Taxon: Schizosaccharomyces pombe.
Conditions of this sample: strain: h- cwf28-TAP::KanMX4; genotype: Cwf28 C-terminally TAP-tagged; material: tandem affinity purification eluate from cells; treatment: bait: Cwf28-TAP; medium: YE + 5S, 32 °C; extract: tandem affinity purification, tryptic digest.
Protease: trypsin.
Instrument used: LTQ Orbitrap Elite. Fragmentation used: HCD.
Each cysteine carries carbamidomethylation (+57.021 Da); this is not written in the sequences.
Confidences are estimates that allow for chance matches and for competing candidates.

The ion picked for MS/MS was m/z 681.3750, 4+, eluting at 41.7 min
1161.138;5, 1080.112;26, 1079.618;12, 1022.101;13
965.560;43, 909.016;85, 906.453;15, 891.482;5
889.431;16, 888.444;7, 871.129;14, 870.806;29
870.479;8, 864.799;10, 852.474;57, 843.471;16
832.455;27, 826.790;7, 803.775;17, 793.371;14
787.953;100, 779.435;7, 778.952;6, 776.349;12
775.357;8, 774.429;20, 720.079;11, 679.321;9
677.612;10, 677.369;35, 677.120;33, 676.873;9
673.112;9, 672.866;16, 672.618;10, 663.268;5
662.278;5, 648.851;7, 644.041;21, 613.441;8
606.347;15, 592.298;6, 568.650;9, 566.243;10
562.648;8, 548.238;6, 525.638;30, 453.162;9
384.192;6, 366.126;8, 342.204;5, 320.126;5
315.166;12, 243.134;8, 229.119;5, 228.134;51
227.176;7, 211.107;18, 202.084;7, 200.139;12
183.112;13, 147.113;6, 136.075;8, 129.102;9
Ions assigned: {"129.102": "y1-H2O", "136.075": "imm. Y", "147.113": "y1", "200.139": "a2", "202.084": "internal-NS", "211.107": "b2-NH3", "227.176": "internal-LL", "228.134": "b2", "229.119": "internal-DL", "243.134": "internal-IE", "315.166": "b3", "342.204": "internal-DLL", "366.126": "internal-SYD", "384.192": "b4-H2O", "453.162": "internal-SSYD", "525.638": "y14+++", "548.238": "b5-NH3", "568.650": "y15+++", "606.347": "y16+++", "613.441": "y5", "644.041": "y17+++", "662.278": "b6-H2O", "663.268": "b6-NH3", "676.873": "p-H2O++++", "677.120": "p-NH3++++", "677.369": "p-NH3++++ 13C", "720.079": "y19+++", "774.429": "y20+++", "775.357": "b7-H2O", "776.349": "b7-NH3", "778.952": "y14-H2O++", "779.435": "y14-NH3++", "787.953": "y14++", "793.371": "b7", "832.455": "y22+++", "843.471": "y15-H2O++", "852.474": "y15++", "888.444": "b8-H2O", "889.431": "b8-NH3", "906.453": "b8", "909.016": "y16++", "965.560": "y17++", "1022.101": "y18++", "1079.618": "y19++", "1080.112": "y19++ 13C", "1161.138": "y20++"}
Best match: LNSSYDLLIEPQSHETPGKPLKKK
Confidence: secure
PTMs: none | Theoretical neutral mass: 2721.4701 Da | Share of listed intensity explained: 81% | Cleavages seen: 11 of 23 | Stretches of unproven order: L1-N2, P11-K19, P20-K23